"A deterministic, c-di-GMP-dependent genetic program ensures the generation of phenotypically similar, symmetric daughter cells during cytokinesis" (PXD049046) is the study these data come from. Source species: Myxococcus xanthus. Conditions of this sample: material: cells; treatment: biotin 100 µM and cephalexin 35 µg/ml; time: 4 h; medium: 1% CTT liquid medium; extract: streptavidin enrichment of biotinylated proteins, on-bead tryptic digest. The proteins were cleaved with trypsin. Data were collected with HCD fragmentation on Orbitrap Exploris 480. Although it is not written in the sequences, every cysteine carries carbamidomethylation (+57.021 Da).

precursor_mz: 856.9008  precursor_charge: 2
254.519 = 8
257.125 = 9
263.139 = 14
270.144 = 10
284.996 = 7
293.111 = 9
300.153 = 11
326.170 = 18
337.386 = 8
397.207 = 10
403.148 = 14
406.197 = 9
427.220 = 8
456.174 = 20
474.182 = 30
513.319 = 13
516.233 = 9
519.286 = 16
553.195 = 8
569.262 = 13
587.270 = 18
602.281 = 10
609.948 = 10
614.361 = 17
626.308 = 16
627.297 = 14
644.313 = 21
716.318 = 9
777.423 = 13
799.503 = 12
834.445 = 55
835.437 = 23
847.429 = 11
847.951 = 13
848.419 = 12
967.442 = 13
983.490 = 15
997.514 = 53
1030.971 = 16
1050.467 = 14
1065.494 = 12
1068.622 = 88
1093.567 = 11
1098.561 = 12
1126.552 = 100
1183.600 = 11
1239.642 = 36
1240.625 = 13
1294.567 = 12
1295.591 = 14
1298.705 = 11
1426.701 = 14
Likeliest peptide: SAEDAIEYGYTGPALR
Confidence in the match: 0.90
Mods: none
Bond coverage: 8 of 15
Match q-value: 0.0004
Source protein: NADH-quinone oxidoreductase subunit D (nuoD, Q1D8S7)
Position in protein: 231-246
Taxon: Myxococcus xanthus
Precursor neutral mass: 1711.787 Da
Order taken from the database: S1-D4, G12-R16
What each peak is: y5 513.319, y6 614.361, y7 777.423, y8 834.445, y9 997.514, y10 1126.552, y11 1239.642, b4 403.148, b5 474.182, b6 587.270, b7 716.318, b5-H2O 456.174, b6-H2O 569.262, internal IEY 406.197